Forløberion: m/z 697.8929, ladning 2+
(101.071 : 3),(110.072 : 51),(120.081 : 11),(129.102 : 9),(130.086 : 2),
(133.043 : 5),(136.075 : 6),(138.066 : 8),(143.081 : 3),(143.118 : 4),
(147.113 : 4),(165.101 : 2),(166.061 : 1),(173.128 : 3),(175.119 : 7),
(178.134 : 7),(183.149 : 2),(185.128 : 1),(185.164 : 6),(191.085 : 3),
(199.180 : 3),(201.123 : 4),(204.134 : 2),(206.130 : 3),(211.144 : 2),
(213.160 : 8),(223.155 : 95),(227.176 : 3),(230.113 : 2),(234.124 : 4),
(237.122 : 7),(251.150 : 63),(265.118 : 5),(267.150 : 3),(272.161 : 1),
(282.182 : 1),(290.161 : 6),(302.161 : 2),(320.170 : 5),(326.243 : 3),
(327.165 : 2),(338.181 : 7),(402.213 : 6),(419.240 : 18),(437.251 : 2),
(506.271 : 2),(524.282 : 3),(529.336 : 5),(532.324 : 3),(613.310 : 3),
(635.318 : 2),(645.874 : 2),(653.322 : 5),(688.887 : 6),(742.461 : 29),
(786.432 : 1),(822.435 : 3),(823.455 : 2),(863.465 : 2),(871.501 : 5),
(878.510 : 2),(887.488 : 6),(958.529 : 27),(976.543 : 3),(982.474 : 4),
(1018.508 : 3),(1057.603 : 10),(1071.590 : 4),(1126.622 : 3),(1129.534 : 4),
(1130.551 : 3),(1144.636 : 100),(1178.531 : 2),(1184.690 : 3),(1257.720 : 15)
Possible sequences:
1. HISVSEPIIPFR, 99%
Mods: none | Chemical formula: C65H103N17O17 | Monoisotopic mass: 1393.7718 Da | Error: -0.4 ppm | Intensity explained: 76% | Backbone bonds with an ion: 9 of 11 | From protein: Elongation factor-like GTPase 1 (EFL1, Q7Z2Z2) | Measured neutral mass: 1393.771 Da
Labelled peaks: 110.072 = immonium H, 120.081 = immonium F, 173.128 = IS-CO internal, 175.119 = y1, 183.149 = PI-CO internal, 199.180 = II-CO internal, 201.123 = IS internal, 211.144 = PI internal, 223.155 = a2, 227.176 = II internal, 251.150 = b2, 320.170 = b3-H2O, 327.165 = b6 2+, 338.181 = b3, 402.213 = y3-NH3, 419.240 = y3, 437.251 = b4, 506.271 = b5-H2O, 524.282 = b5, 532.324 = y4, 635.318 = b6-H2O, 653.322 = b6, 688.887 = prec-H2O 2+, 742.461 = y6, 863.465 = b8, 871.501 = y7, 958.529 = y8, 976.543 = b9, 1057.603 = y9, 1126.622 = y10-H2O, 1144.636 = y10, 1257.720 = y11

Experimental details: Species: Homo sapiens. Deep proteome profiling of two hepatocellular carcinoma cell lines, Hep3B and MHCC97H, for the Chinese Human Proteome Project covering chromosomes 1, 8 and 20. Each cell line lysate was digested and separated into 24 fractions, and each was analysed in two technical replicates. Sample details: run type: fraction series; strain: Hep3B; material: cells; health: hepatocellular carcinoma; method: Q Exactive, data-dependent LC-MS/MS; fraction: fraction 12. Fragmentation used: HCD.